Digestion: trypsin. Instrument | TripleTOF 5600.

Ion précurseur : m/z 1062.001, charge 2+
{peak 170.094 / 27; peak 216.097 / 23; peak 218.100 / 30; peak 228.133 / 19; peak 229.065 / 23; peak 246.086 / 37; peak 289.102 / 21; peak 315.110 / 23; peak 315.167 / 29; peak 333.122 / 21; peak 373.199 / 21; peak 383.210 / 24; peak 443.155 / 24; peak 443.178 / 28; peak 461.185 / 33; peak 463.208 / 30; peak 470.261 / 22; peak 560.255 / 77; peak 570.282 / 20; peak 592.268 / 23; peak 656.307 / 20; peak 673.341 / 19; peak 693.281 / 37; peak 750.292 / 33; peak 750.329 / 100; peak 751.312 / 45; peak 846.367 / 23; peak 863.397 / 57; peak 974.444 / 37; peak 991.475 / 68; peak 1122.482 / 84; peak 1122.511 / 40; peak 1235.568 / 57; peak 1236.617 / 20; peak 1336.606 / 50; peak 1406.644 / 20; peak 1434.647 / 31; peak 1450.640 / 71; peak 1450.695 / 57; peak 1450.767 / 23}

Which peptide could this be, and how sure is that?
{"NMSQVINTIMQLGTEC[Carbamidomethyl]QR": "confident, 99%"}

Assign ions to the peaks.
216.097 SQ internal; 218.100 a(2)+; 229.065 b(2)-NH3+; 246.086 b(2)+; 315.110 b(3)-H2O+; 315.167 SQV internal; 333.122 b(3)+; 443.178 b(4)-H2O+; 461.185 b(4)+; 463.208 y(3)+; 560.255 b(5)+; 656.307 b(6)-NH3+; 673.341 b(6)+; 750.329 y(6)+; 846.367 y(7)-NH3+; 863.397 y(7)+; 974.444 y(8)-NH3+; 991.475 y(8)+; 1122.511 y(9)+; 1235.568 y(10)+; 1450.695 y(12)+

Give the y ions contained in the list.
y3, y6, y7, y8, y9, y10 and y12.

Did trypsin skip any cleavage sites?
No missed sites.

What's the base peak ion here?
m/z 750.329 = y(6)+; the last 6 residues (GTECQR), charge 1+.